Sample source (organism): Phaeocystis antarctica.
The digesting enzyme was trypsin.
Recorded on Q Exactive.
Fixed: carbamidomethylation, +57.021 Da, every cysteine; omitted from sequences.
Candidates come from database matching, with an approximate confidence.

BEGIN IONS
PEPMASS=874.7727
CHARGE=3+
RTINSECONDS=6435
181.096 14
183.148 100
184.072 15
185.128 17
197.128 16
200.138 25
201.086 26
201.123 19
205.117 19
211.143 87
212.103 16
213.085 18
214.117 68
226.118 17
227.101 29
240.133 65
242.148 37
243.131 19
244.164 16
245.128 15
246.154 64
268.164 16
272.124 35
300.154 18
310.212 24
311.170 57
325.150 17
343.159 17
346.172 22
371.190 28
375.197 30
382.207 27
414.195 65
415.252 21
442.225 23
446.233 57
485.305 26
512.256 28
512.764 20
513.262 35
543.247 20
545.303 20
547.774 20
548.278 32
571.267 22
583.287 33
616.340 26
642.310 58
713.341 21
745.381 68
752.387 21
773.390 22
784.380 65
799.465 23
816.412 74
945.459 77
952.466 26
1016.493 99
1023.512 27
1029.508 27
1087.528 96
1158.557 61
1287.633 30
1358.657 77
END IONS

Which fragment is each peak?
246.154,y2
375.197,y3
446.233,y4
545.303,y5
616.340,y6
745.381,y7
816.412,y8
945.459,y9
1016.493,y10
1087.528,y11
1158.557,y12
1287.633,y13
1358.657,y14
214.117,b3
414.195,b5
513.262,b6
642.310,b7
713.341,b8
784.380,b9
952.466,b11
1023.512,b12
300.154,y6-NH3²⁺
571.267,y12-NH3²⁺
201.086,internal AE
240.133,internal AAP
242.148,internal AAV
272.124,internal AAE
311.170,internal AAPA
343.159,internal AAAE
371.190,internal AAEV
382.207,internal PAAAA

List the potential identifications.
  AAAAEVEAAPAAAAVAEAAAEAEAVAEAR	98%

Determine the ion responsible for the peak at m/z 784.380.
The annotation at m/z 784.380 is b9, which stands for the first 9 residues (AAAAEVEAA), charge 1+.

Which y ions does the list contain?
y2, y3, y4, y5, y6, y7, y8, y9, y10, y11, y12, y13 and y14.